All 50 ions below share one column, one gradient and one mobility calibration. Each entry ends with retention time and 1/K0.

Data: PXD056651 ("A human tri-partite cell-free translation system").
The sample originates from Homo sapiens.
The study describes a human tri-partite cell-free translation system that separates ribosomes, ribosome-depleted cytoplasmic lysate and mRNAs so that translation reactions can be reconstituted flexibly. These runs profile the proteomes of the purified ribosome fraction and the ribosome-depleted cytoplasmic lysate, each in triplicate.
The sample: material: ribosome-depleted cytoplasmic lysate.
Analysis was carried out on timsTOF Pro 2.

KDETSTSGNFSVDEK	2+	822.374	22.4	1.015
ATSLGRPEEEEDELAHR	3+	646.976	32.4	0.896
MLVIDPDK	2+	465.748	52.5	0.793
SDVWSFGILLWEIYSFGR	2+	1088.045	106.6	1.205
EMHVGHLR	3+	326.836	14.4	0.673
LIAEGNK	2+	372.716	12.7	0.711
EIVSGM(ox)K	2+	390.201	11.6	0.711
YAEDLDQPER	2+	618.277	27.8	0.892
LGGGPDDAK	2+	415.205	10.8	0.721
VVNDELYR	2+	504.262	30.9	0.841
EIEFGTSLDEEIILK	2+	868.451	96.3	1.110
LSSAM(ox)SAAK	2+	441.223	9.2	0.769
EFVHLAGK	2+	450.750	32.2	0.802
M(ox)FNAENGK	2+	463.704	11.3	0.753
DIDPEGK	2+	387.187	15.8	0.742
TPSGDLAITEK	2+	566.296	36.5	0.877
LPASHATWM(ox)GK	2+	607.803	23.7	0.917
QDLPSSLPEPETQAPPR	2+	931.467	61.3	1.104
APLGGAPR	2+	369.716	17.8	0.766
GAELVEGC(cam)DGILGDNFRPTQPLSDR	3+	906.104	79.6	0.994
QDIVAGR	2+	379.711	16.8	0.735
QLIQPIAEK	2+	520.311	45.9	0.843
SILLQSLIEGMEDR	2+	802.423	104.6	1.054
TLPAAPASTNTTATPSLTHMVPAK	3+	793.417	65.8	0.994
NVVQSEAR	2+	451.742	11.7	0.791
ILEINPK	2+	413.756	35.1	0.778
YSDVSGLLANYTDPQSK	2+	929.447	76.3	1.120
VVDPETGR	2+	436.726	15.1	0.752
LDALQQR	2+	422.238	21.9	0.753
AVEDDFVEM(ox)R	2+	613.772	41.7	0.893
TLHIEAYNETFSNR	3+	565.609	53.0	0.800
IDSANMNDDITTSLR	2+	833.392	58.2	1.056
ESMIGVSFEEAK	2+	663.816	64.7	0.952
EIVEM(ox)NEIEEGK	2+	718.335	37.1	0.971
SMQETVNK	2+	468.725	11.6	0.782
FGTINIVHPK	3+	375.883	48.4	0.708
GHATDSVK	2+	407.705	3.0	0.755
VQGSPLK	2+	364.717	16.1	0.705
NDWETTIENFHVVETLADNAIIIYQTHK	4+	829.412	104.8	1.008
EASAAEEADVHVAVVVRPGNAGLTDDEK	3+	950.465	60.2	1.111
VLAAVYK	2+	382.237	33.2	0.715
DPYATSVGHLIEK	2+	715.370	55.6	1.015
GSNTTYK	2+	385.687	6.7	0.715
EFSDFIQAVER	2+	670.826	82.3	0.941
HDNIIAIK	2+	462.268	32.2	0.844
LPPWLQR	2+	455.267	63.6	0.766
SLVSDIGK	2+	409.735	39.3	0.755
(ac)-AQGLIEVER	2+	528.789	70.6	0.878
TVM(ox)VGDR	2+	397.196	12.9	0.722
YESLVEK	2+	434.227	24.8	0.798